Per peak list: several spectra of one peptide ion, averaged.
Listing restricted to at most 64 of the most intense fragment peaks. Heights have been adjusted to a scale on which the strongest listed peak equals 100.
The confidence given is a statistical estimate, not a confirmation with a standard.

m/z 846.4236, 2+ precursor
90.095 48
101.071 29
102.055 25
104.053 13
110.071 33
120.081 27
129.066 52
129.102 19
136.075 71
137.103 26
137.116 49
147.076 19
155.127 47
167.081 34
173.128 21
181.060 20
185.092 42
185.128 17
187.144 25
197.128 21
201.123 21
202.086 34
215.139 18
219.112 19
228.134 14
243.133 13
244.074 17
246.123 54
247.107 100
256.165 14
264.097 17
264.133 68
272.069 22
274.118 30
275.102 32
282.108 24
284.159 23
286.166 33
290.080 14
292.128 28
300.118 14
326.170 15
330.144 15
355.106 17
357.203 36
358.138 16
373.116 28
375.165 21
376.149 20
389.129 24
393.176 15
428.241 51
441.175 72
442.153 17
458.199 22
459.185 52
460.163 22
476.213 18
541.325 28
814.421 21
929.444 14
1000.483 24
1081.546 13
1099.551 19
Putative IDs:
  QYTTVVADTGDIAAMK(+8) | 0.99
Modifications: a heavy SILAC label on K16
Backbone bonds with an ion: 11 of 15
Protein's organism: Escherichia coli
Order not fixed by the main ion series: Q1-Y2, T4-V5, T9-D11
Peak annotations:
* 101.07 = a1
* 104.05 = immonium M
* 136.08 = immonium Y
* 137.12 = y1-H2O
* 155.13 = y1
* 256.17 = IAA internal
* 264.13 = a2
* 274.12 = b2-H2O
* 275.10 = b2-NH3
* 286.17 = y2
* 292.13 = b2
* 357.20 = y3
* 375.17 = b3-H2O
* 376.15 = b3-NH3
* 389.13 = DTGD internal
* 393.18 = b3
* 428.24 = y4
* 476.21 = b4-H2O
* 541.33 = y5
* 814.42 = y8
* 929.44 = y9
* 1000.48 = y10
* 1081.55 = y11-H2O
* 1099.55 = y11

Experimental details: Organism(s): Escherichia coli. Precursors were fragmented using HCD.